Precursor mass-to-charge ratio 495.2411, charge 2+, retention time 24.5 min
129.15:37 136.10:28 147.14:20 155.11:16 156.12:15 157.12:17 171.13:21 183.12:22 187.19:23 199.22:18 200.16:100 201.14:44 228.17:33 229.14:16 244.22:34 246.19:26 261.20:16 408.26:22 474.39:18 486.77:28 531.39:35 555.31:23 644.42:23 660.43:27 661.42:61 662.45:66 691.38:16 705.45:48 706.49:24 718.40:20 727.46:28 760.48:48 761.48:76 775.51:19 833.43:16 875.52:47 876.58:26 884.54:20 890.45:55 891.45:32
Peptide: VGDYFFNK - secure
Chemical formula: C48H64N10O13
Calculated monoisotopic mass: 988.4654 Da
Matched intensity: 25%
Bonds covered: 7 of 7
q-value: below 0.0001
From protein: Vitamin B12-dependent ribonucleotide reductase (Nmar_1627, A9A645)
Organism: Nitrosopumilus maritimus
Interpreted peaks:
129.15 37 a2
136.10 28 imm Y
147.14 20 y1
155.11 16 unassigned
156.12 15 unassigned
157.12 17 b2
171.13 21 unassigned
183.12 22 unassigned
187.19 23 unassigned
199.22 18 unassigned
200.16 100 unassigned
201.14 44 unassigned
228.17 33 unassigned
229.14 16 unassigned
244.22 34 a3
246.19 26 unassigned
261.20 16 y2
408.26 22 y3
474.39 18 unassigned
486.77 28 unassigned
531.39 35 unassigned
555.31 23 y4
644.42 23 unassigned
660.43 27 unassigned
661.42 61 unassigned
662.45 66 unassigned
691.38 16 unassigned
705.45 48 unassigned
706.49 24 unassigned
718.40 20 y5
727.46 28 unassigned
760.48 48 unassigned
761.48 76 unassigned
775.51 19 unassigned
833.43 16 y6
875.52 47 unassigned
876.58 26 unassigned
884.54 20 unassigned
890.45 55 y7
891.45 32 y7 M+1

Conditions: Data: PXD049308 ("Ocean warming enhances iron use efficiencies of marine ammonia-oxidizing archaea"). Organism(s): Nitrosopumilus maritimus SCM1. Proteolysis: trypsin. Analysis was carried out on Orbitrap Fusion. The fragment scans are low resolution (about ±0.5 m/z).